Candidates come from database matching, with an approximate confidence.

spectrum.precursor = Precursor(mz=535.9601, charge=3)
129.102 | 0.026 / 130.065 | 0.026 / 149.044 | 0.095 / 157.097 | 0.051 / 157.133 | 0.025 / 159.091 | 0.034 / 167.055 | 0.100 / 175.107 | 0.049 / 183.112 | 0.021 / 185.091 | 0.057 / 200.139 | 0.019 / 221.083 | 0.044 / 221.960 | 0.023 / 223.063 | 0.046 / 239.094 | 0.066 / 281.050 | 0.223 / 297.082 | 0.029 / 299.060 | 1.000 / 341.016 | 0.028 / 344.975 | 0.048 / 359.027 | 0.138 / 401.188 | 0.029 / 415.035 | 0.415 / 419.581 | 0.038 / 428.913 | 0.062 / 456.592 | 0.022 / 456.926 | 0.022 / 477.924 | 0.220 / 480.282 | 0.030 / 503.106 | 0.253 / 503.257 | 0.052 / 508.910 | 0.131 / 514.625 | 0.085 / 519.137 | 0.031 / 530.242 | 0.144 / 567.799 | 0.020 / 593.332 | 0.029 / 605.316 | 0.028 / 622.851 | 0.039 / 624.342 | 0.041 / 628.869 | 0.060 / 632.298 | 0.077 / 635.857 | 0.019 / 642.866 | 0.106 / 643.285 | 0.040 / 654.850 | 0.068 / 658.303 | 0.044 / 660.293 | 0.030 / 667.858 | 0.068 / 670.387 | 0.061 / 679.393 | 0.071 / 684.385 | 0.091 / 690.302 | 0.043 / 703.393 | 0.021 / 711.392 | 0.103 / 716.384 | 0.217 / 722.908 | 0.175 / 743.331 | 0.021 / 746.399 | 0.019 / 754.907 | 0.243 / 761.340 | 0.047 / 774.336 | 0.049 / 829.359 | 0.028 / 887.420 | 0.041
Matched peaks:
a2: 157.097
y2: 175.107
b2: 185.091
parent-CH4SO^3+: 514.625
b11^2+: 593.332
y11^2+: 605.316
y12-CH4SO^2+: 622.851
b12^2+: 642.866
y12^2+: 654.850
y13-CH4SO^2+: 679.393
y13^2+: 711.392
b13^2+: 716.384
y14-CH4SO^2+: 722.908
y14-NH3^2+: 746.399
y14^2+: 754.907
Peptide: PSIVGRPRHQGVM[Oxidation]VG
Match confidence: 99%
Elemental formula: C68H116N24O19S | Calculated monoisotopic mass: 1604.8569 Da | Precursor mass error: +1.0 ppm | Neutral mass: 1604.858 Da

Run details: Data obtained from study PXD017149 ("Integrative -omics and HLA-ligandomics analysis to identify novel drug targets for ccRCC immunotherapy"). The analysed material came from Homo sapiens. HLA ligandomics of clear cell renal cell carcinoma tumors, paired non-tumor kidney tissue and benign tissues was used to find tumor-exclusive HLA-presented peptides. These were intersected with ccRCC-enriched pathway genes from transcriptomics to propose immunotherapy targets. Conditions of this sample: material: tumor tissue; clinical group: clear cell renal cell carcinoma; extract: HLA class II peptides (Tü39 and L243 immunoprecipitation). Digestion: none; peptides measured without protease treatment. Setup: LTQ Orbitrap, HCD.